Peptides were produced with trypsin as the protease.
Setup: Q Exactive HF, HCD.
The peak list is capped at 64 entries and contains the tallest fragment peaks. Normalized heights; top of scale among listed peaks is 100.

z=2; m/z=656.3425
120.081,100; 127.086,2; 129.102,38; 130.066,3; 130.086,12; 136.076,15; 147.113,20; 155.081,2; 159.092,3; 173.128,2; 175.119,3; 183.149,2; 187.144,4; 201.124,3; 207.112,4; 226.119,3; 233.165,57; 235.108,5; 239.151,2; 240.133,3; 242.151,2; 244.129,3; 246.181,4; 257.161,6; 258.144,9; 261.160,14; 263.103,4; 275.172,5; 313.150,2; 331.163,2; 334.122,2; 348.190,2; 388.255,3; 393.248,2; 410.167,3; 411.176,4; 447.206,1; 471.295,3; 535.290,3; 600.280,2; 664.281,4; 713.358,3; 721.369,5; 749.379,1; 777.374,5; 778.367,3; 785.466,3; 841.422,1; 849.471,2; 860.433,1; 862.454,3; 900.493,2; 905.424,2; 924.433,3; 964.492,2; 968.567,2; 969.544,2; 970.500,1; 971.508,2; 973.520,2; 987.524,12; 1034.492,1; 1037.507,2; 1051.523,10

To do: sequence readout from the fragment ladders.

With a charge of 2+, the precursor at m/z 656.3425 amounts to 1310.670 Da as a neutral molecule.

With water plus a proton (19.018) as the starting point, the y ladder from the C-terminus reads:
y1 147.113: +128.095 = K
y2 275.172: +128.059 = Q
y3 388.255: +113.083 = L/I
y4 535.290: +147.035 = M(+15.99)
y5 721.369: +186.079 = W
y6 849.471: +128.102 = K
y7 964.492: +115.021 = D
y8 1051.523: +87.031 = S
What remains between the final y ion and the whole peptide (MH+)? 260.15 = perhaps F + L/I (order unknown)

The b-ion series, read from the N-terminus, with a start of 1.007 (one proton):
b2 261.160: +260.153 = perhaps F + L/I (order unknown)
b3 348.190: +87.030 = S
b ion 924.433: +576.243 = a gap of unknown composition
b ion 1037.507: +113.074 = L/I
Taking water and the last b ion from MH+ leaves 256.16 = perhaps K + Q (order unknown)

Sequence with mass gaps: [gap 260.153]SDKWM(ox)LQK. Each L may be isoleucine.

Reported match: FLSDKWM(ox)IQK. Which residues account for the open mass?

- FL: calculated 260.152, observed 260.153
Its calculated mass is 1310.669 Da, and the precursor gives 1310.670.

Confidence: 99%
Peak identities: 147.113 is y1+, 275.172 is y2+, 388.255 is y3+, 535.290 is y4+, 721.369 is y5+, 849.471 is y6+, 964.492 is y7+, 1051.523 is y8+, 261.160 is b2+, 348.190 is b3+, 924.433 is b7+, 1037.507 is b8+, 129.102 is y1-H2O+, 130.086 is y1-NH3+, 257.161 is y2-H2O+, 258.144 is y2-NH3+, 471.295 is y4-CH4SO+, 785.466 is y6-CH4SO+, 900.493 is y7-CH4SO+, 987.524 is y8-CH4SO+, 1034.492 is y8-NH3+, 860.433 is b7-CH4SO+, 233.165 is a2+, 173.128 is internal LS-CO, 201.124 is internal LS, 242.151 is internal IQ, 244.129 is internal DK, 313.150 is internal SDK-H2O, 331.163 is internal SDK, 334.122 is internal WM(ox), 447.206 is internal WM(ox)I, 120.081 is Imm-F, 159.092 is Imm-W